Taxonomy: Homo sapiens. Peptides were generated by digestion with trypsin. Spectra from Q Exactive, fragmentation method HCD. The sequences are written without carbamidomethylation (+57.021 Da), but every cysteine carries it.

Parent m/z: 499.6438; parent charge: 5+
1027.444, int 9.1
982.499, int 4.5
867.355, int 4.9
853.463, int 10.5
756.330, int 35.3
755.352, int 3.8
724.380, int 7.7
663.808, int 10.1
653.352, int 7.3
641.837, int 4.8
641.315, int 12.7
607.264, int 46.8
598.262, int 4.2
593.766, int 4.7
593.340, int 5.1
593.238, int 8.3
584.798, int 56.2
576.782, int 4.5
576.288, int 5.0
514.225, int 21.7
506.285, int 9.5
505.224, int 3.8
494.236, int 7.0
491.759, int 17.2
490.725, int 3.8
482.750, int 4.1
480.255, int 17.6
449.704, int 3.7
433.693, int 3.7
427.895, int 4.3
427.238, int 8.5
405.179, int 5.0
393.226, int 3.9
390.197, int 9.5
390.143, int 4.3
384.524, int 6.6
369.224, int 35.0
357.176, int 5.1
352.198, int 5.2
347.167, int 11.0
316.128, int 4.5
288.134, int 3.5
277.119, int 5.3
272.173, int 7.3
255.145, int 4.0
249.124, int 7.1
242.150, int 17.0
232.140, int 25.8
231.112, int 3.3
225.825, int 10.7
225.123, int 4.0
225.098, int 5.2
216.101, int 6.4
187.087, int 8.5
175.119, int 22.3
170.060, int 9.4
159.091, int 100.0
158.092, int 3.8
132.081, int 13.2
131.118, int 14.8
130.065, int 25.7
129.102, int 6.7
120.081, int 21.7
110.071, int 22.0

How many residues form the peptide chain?
Residue count: 21.

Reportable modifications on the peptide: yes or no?
No, there is none to report.

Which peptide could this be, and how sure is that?
NKSHEGTSGEWIWESLFHPPR
Confidence: high, 99%
Other possibilities: n/a

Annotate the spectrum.
imm H (110.07), imm F (120.08), y1-NH3 (158.09), imm W (159.09), y1 (175.12), internal SH (225.10), y2-NH3 (255.15), y2 (272.17), internal EW-CO (288.13), internal EW (316.13), y3-NH3 (352.20), y3 (369.22), y9³⁺ (390.20), b11³⁺ (405.18), y7²⁺ (427.24), y10³⁺ (427.90), b9²⁺ (449.70), y8-H2O²⁺ (482.75), y8²⁺ (491.76), b10-H2O²⁺ (505.22), y4 (506.29), b10²⁺ (514.23), y9-NH3²⁺ (576.29), y9²⁺ (584.80), b11-H2O²⁺ (598.26), b11²⁺ (607.26), y5 (653.35), b12²⁺ (663.81), y7 (853.46), b10 (1027.44)

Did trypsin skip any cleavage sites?
Total missed: 1 (after K2).

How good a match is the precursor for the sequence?
A theoretical m/z of 499.6438 puts the error at 0.0 ppm.